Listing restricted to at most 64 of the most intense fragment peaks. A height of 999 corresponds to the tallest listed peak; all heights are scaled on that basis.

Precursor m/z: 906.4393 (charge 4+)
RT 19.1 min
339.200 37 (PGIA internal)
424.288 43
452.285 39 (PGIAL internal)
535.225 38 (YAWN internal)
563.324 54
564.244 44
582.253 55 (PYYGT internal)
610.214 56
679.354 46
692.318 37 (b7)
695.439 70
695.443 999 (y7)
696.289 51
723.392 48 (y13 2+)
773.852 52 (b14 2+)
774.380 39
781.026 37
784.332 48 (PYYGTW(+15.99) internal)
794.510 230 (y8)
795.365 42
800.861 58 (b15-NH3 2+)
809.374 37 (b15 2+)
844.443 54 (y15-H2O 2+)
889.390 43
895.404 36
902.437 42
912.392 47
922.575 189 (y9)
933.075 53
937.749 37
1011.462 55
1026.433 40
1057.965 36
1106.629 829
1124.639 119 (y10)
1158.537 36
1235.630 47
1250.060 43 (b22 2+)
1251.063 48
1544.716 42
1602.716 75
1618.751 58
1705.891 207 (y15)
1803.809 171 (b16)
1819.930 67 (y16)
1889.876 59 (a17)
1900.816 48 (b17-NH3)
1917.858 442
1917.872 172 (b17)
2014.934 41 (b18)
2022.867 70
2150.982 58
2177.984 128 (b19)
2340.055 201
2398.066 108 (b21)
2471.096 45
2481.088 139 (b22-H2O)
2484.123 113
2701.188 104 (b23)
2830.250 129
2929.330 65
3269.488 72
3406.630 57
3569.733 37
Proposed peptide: LSYGGVDVSDKFDYAWNPYYGTW(+15.99)QVPGIALPK (prob. 40%); another sequence or form (prob. 60%)
Measured neutral mass: 3621.728 Da

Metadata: Enzymatic digestion was performed using trypsin. Instrument: timsTOF Pro; fragmentation: CID.